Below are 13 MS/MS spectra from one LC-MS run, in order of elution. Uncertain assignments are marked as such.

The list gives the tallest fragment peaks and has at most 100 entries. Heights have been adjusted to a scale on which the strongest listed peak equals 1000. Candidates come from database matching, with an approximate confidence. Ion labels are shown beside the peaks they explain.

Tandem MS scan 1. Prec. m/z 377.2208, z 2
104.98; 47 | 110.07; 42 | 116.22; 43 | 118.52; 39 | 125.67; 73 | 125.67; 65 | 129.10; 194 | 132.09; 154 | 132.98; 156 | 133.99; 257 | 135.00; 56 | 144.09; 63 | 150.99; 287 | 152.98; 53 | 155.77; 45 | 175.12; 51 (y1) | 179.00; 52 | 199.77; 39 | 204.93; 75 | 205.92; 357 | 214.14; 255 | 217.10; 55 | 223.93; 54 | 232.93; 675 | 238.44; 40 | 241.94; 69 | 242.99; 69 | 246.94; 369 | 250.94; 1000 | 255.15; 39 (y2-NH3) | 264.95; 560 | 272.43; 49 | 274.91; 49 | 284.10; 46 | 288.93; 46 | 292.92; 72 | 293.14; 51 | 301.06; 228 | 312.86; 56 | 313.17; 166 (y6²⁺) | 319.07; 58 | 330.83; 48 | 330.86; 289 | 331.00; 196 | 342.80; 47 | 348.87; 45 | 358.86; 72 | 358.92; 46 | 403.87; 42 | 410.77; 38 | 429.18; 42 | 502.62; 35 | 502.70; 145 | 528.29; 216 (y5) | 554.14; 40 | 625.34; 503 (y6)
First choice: KPGQAPR
Match confidence: possible, 45%
Not ruled out: another sequence or form, possible, 55%
Neutral mass: 752.427 Da

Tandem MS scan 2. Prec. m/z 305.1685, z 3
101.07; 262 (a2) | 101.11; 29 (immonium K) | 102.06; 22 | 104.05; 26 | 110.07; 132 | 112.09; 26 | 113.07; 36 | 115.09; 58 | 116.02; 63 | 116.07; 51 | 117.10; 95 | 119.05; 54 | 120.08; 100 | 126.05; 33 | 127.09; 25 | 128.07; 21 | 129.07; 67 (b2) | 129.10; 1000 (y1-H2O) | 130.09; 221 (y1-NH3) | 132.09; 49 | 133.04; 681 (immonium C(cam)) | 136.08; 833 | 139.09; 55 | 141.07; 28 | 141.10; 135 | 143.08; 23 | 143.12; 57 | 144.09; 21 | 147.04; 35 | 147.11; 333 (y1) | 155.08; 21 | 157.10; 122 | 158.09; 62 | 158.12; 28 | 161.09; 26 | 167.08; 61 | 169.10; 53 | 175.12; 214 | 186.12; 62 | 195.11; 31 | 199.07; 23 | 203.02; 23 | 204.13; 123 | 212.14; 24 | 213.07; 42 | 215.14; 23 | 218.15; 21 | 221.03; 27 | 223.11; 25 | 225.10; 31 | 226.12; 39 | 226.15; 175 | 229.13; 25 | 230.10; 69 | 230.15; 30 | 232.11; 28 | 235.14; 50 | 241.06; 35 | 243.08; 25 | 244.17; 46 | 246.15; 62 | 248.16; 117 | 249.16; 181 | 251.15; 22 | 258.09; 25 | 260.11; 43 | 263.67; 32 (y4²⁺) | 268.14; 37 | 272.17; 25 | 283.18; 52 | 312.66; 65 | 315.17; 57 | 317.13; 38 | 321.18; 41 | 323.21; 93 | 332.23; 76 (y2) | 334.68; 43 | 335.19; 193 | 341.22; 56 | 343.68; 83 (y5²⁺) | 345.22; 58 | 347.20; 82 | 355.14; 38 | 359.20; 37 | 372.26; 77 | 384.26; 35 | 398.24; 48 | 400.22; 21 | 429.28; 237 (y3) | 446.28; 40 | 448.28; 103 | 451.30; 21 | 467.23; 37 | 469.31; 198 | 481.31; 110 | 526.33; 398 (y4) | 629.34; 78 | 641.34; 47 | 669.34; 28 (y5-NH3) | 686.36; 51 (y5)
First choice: AGVC(+57.02)PPK(+57.02)K
Match confidence: likely, 75%
Not ruled out: another sequence or form, unlikely, 25%
Neutral mass: 912.484 Da

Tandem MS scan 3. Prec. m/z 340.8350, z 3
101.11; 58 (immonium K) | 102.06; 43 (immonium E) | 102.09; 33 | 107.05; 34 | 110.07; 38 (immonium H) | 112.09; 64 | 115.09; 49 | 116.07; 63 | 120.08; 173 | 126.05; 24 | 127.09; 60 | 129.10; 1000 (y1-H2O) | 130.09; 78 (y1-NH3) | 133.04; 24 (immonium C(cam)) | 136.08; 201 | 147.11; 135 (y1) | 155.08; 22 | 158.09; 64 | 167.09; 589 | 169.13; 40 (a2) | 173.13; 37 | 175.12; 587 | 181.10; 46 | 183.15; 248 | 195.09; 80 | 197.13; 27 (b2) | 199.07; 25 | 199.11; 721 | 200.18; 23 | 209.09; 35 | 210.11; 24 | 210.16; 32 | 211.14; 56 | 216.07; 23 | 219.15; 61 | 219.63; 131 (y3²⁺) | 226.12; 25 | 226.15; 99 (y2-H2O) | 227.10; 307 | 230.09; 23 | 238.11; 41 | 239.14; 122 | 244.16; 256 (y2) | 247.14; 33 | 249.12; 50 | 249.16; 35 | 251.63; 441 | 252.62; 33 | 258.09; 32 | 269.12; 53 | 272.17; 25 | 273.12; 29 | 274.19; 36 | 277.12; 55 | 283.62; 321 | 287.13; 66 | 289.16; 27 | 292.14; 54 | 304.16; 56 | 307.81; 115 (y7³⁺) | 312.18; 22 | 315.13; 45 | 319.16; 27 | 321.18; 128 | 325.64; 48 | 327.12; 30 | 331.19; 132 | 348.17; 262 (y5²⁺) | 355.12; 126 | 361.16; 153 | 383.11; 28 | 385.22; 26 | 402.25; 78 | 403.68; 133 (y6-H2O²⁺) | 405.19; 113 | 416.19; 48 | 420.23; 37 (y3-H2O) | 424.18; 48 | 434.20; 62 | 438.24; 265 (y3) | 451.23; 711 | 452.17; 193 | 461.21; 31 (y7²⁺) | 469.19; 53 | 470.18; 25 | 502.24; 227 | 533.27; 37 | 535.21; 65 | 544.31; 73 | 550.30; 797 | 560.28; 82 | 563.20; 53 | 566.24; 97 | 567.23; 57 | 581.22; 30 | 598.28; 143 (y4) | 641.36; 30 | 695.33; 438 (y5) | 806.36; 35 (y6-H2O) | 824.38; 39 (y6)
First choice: VPEPC(+57.02)H(+57.02)PK
Match confidence: probable, 90%
Error: -2.6 ppm | Bonds covered: 7 of 7 | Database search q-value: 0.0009 | Neutral mass: 1019.483 Da | Order taken from the database: none

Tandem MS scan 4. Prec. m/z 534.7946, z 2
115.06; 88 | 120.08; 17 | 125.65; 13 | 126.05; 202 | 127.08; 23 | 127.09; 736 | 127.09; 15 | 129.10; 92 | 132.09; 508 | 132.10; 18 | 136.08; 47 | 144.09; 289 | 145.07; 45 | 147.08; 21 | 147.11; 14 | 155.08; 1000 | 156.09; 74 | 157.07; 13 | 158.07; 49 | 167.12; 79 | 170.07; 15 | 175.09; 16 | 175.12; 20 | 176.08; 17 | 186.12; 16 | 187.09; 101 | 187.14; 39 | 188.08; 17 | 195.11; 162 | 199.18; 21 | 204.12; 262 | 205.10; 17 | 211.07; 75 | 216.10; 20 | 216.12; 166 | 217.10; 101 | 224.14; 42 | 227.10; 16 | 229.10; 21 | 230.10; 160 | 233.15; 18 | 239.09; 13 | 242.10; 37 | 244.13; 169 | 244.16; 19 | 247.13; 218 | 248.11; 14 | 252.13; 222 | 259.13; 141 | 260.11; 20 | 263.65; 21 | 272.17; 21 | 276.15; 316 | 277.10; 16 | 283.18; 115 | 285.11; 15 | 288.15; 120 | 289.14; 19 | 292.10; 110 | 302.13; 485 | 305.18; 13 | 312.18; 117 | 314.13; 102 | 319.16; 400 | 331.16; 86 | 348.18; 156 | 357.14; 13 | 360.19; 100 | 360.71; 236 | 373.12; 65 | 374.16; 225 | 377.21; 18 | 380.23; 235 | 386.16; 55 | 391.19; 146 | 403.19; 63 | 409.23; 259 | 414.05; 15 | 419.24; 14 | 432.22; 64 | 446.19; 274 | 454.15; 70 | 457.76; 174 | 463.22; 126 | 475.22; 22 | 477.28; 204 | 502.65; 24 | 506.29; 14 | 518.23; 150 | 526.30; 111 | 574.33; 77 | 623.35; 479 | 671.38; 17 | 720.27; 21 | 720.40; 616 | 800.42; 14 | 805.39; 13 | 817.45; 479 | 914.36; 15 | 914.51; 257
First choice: no confident match
Neutral mass: 1067.575 Da

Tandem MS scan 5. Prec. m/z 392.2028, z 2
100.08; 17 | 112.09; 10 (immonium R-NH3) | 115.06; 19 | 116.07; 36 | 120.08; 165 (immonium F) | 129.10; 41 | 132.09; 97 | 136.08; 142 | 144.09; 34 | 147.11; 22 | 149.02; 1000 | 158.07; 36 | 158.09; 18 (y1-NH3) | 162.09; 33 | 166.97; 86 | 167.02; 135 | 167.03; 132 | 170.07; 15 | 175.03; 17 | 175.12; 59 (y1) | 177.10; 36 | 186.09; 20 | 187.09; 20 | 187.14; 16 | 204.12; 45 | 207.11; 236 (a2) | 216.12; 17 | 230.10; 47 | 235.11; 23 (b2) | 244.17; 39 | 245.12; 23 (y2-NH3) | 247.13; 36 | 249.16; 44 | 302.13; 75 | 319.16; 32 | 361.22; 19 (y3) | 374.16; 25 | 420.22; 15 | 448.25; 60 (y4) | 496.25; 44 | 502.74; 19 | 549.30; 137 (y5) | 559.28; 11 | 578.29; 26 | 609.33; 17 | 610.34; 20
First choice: SFTSVSR
Match confidence: likely, 65%
Not ruled out: another sequence or form, unlikely, 35%
Neutral mass: 782.391 Da

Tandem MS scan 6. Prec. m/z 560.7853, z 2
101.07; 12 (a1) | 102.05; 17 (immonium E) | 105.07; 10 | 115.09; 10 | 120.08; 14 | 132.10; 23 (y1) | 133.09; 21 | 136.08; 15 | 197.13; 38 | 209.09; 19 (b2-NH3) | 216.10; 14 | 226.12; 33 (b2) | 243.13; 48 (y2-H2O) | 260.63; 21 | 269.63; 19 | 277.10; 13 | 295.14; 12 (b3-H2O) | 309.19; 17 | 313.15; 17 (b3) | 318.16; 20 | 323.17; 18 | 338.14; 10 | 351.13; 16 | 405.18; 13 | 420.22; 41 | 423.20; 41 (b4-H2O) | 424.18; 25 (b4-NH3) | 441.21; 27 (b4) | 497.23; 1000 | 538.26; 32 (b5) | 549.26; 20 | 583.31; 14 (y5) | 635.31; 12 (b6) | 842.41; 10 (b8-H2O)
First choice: QPSQPPPQEI
Match confidence: confident, 99%
Error: +0.0 ppm | Bonds covered: 6 of 9 | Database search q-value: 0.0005 | Neutral mass: 1119.556 Da | Order taken from the database: Q1-P2, P7-E9

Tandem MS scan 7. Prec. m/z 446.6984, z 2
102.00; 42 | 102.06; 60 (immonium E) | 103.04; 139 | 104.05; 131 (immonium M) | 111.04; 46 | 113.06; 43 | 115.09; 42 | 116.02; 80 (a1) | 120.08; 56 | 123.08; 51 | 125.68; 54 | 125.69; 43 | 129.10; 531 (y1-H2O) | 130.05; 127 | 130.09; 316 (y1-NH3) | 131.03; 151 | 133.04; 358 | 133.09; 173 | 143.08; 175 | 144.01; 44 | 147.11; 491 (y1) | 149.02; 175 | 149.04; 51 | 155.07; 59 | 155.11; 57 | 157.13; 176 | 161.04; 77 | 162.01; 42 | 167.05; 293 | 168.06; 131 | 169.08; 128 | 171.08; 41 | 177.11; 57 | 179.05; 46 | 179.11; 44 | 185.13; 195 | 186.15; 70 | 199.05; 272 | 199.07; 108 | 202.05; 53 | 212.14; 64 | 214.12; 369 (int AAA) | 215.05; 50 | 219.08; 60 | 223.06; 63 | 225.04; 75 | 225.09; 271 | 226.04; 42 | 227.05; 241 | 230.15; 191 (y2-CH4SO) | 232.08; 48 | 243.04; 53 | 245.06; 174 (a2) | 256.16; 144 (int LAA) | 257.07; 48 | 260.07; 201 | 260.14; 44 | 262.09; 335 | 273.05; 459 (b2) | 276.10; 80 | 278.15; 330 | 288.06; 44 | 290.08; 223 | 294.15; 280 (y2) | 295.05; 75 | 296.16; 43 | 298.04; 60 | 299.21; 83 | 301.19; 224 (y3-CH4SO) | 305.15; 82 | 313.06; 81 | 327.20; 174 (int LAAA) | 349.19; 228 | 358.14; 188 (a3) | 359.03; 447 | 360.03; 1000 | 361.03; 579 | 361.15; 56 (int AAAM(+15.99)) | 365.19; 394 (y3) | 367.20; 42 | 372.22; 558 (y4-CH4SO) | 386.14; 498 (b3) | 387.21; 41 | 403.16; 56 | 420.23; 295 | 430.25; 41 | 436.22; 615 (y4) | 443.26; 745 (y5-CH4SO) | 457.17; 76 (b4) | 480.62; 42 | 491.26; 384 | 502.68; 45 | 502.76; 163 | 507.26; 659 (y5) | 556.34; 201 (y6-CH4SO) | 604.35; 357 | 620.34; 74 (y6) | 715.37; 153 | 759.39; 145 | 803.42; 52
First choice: C(+39.99)ELAAAM(+15.99)K
Match confidence: likely, 75%
Not ruled out: another sequence or form, unlikely, 25%
Neutral mass: 891.382 Da

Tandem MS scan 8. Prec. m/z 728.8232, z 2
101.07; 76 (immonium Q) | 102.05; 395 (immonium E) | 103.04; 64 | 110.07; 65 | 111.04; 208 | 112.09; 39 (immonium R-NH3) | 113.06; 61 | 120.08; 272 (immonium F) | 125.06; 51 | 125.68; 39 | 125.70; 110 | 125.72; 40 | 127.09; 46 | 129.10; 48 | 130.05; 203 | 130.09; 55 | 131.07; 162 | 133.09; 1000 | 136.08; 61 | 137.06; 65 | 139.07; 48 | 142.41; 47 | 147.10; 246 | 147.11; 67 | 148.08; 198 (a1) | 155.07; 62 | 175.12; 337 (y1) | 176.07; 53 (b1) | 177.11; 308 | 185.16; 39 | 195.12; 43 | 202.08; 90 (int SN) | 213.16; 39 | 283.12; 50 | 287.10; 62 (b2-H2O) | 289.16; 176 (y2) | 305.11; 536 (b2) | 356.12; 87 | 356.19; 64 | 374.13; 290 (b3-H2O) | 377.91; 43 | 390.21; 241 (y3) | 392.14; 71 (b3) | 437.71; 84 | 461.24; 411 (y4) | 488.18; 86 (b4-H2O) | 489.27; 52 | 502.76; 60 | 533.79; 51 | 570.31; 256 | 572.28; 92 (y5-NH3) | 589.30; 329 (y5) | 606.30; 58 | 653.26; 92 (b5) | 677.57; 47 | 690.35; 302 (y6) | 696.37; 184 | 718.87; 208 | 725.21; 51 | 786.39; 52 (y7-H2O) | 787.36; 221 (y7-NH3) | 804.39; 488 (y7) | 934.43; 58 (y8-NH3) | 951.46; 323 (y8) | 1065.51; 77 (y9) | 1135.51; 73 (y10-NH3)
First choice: (+27.99)-FESNFNTQATNR
Match confidence: probable, 90%
Error: -4.1 ppm | Bonds covered: 11 of 11 | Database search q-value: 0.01 | Neutral mass: 1455.632 Da | Order taken from the database: none

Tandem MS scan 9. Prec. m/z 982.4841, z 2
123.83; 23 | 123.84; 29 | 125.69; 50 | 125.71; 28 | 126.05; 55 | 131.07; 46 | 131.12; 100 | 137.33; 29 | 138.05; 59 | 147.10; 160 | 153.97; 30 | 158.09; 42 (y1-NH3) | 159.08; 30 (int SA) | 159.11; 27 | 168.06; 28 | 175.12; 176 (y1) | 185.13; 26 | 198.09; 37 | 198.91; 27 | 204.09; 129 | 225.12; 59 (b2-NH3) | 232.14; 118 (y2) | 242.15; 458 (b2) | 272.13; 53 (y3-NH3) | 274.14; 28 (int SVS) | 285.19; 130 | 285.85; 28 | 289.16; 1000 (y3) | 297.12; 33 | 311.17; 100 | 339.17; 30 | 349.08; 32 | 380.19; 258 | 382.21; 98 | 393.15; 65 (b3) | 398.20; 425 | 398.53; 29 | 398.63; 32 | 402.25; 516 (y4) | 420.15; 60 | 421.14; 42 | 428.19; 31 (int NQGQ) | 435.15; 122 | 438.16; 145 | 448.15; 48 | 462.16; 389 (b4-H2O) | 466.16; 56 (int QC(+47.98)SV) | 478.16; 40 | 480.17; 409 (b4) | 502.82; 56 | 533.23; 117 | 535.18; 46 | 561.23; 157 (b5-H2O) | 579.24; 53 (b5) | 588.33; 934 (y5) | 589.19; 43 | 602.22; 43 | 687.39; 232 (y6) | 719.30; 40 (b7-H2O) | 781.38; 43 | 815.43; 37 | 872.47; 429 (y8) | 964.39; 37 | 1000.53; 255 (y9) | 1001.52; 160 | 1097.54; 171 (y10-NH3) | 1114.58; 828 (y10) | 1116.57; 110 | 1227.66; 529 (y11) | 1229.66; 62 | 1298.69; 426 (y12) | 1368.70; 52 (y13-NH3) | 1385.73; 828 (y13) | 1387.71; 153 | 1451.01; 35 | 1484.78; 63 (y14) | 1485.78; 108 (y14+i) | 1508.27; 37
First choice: IQC(+47.98)SVSALNQGQVWIGGR
Match confidence: probable, 90%
Error: -2.3 ppm | Bonds covered: 15 of 17 | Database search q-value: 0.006 | Neutral mass: 1962.954 Da | Order taken from the database: I1-Q2, G11-Q12

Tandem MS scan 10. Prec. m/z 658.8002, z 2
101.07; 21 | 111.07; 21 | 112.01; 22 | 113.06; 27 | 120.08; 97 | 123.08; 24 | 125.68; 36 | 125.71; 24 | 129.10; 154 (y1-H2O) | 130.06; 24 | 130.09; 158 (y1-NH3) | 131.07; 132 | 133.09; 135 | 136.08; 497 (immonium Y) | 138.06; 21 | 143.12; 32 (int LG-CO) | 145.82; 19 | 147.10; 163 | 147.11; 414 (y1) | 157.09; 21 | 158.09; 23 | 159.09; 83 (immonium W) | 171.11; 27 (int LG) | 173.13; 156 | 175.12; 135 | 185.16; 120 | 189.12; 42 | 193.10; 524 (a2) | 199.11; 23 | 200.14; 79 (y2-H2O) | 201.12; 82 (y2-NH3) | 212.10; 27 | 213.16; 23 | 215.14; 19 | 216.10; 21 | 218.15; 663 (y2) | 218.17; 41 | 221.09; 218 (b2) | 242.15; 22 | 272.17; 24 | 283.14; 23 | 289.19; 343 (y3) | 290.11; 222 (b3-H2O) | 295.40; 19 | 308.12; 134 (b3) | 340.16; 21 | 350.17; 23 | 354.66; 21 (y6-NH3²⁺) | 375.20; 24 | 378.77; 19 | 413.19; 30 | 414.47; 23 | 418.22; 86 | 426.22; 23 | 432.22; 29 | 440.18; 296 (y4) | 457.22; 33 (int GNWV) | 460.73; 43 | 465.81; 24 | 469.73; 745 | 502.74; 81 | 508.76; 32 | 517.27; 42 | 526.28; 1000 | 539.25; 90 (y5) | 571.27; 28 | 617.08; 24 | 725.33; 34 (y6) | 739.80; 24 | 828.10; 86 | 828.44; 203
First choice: GYSLGNWVC(+47.98)AAK
Match confidence: probable, 90%
Error: -0.6 ppm | Bonds covered: 8 of 11 | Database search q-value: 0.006 | Neutral mass: 1315.586 Da | Order taken from the database: G1-Y2, L4-N6

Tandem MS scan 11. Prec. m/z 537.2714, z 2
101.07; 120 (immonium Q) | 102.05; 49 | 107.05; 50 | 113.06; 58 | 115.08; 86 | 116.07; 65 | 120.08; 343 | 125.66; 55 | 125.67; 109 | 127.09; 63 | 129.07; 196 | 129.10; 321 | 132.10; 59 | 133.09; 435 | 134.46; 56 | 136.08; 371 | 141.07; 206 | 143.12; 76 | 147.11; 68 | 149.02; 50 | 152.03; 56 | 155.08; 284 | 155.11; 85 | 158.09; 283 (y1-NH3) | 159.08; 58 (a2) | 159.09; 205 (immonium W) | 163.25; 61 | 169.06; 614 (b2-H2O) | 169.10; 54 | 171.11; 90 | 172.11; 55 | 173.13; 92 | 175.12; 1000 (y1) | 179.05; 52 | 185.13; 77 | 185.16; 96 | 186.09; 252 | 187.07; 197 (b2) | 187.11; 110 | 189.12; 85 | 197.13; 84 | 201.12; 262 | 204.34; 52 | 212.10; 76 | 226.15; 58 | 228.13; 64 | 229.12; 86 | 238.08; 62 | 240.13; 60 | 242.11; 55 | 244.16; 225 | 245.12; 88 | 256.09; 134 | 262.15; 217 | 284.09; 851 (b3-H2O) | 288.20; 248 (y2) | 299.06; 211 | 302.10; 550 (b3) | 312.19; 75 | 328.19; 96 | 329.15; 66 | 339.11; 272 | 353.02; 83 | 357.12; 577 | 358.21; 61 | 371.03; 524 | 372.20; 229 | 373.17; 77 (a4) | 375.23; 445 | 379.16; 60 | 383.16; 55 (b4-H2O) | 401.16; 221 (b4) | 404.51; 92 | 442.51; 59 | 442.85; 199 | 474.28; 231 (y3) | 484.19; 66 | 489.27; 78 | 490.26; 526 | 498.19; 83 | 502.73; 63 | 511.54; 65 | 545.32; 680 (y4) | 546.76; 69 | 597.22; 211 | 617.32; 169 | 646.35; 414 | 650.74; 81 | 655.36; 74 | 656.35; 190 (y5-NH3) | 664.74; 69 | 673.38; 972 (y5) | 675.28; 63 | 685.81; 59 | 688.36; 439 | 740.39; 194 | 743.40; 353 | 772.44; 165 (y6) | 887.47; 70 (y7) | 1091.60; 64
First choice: (+27.99)-GTDVQAWIR
Match confidence: probable, 85%
Not ruled out: another sequence or form, unlikely, 15%
Error: -1.8 ppm | Bonds covered: 7 of 8 | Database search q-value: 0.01 | Neutral mass: 1072.528 Da | Order taken from the database: G1-T2

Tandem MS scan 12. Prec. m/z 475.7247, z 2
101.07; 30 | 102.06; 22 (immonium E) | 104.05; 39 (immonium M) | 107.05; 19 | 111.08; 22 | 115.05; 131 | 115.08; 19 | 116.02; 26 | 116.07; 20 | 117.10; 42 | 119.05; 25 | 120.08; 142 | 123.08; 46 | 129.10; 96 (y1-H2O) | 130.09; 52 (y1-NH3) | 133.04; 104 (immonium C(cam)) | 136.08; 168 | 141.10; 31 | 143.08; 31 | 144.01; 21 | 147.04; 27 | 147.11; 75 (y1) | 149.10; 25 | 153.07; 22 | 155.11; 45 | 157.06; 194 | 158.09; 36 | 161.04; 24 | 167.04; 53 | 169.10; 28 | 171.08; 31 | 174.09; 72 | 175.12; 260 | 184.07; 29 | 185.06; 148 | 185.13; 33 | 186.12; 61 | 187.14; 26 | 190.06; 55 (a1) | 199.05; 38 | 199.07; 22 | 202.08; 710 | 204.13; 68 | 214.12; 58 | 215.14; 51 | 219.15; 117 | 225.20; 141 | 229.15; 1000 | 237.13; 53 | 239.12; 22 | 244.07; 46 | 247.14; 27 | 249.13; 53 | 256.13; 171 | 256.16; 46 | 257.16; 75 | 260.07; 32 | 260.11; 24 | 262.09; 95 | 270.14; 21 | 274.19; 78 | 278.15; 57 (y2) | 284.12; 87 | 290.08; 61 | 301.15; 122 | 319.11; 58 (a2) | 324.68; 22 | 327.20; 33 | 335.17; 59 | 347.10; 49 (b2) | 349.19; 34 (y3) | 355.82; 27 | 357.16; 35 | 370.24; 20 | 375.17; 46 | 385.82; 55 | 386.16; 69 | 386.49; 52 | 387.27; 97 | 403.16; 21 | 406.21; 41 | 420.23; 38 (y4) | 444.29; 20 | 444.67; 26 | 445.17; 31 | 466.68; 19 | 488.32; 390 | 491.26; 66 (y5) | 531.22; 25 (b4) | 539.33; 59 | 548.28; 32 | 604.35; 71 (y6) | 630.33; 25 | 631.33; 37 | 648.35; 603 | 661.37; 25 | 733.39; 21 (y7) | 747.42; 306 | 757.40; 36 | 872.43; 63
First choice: (+57.02)-C(+57.02)ELAAAMK
Match confidence: unlikely, 30%
Not ruled out: C(+57.02)E(+57.02)LAAAMK, unlikely, 10%; another sequence or form, possible, 60%
Too few site-determining ions to place the modification firmly.
Neutral mass: 949.435 Da

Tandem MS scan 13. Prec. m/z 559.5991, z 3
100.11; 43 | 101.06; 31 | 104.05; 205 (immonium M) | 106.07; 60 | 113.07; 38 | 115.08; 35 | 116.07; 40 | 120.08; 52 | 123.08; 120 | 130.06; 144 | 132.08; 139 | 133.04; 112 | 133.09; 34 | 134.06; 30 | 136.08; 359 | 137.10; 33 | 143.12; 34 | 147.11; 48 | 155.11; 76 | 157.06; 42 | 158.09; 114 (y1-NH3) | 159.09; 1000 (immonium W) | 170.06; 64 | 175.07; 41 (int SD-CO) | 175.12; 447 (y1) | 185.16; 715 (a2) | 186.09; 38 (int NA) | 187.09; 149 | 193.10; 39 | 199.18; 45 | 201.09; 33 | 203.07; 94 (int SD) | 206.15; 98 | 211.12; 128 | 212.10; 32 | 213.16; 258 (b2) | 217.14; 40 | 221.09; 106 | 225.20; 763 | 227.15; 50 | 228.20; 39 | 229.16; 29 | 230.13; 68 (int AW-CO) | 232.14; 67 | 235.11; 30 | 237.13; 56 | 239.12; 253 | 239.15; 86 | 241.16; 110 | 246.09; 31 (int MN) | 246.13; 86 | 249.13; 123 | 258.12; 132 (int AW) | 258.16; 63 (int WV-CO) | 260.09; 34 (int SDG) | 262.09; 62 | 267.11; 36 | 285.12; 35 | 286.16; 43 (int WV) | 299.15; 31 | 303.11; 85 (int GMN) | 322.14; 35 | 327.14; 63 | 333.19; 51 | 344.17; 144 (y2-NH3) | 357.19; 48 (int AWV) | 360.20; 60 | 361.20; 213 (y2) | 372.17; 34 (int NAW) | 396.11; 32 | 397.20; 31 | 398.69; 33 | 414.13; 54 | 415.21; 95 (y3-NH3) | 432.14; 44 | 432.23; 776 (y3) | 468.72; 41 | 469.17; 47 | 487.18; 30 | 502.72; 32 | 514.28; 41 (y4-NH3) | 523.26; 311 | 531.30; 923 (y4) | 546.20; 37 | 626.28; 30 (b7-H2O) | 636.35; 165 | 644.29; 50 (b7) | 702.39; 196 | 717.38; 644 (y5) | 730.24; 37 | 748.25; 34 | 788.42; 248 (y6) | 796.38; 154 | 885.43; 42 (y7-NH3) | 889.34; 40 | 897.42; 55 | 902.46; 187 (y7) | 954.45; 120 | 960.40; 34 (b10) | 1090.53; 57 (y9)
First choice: IVSDGN(+0.98)GMNAWVAWR
Match confidence: probable, 95%
Error: -1.3 ppm | Bonds covered: 10 of 14 | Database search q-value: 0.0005 | Neutral mass: 1675.775 Da | Order taken from the database: I1-V2, S3-N6

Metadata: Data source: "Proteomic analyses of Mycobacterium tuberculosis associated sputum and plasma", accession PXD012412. The study's record names Mycobacterium tuberculosis and Homo sapiens. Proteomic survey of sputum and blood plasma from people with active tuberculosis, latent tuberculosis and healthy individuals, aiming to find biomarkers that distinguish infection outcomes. Conditions of this sample: material: blood plasma; extract: FASP tryptic digest. Enzymatic digestion was performed using trypsin. Instrument and fragmentation method: Q Exactive, HCD.